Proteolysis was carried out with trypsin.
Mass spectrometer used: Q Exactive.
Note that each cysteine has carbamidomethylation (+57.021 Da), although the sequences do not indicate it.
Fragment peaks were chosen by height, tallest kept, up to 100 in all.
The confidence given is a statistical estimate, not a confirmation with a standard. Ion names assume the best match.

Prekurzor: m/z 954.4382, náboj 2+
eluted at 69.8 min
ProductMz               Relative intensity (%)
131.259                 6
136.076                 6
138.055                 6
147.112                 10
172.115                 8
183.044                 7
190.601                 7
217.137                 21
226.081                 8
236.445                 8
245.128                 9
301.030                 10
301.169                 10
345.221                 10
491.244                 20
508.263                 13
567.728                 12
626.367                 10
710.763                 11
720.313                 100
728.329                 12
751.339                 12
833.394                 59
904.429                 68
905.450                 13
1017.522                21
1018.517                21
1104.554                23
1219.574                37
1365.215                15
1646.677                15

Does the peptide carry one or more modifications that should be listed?
No, none.

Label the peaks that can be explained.
147.112 y1 +K
491.244 y4 +TNE
720.313 y7 +GGD
833.394 y8 +I
904.429 y9 +A
1017.522 y10 +I
1104.554 y11 +S
1219.574 y12 +D
245.128 b2 +MI
217.137 a2
1018.517 y10 isotope

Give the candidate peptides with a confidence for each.
MIDSNQDSIAIGGDTNEK
Confidence in the match: very strong, 99%

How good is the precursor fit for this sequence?
The calculated value is m/z 954.4362, and the resulting error is +2.1 ppm.

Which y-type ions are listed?
y1, y4, y7, y8, y9, y10, y11 and y12.

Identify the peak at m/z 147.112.
The ion observed at m/z 147.112 is y1. It represents the last residue (K), charge 1+.

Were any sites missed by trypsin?
No, none.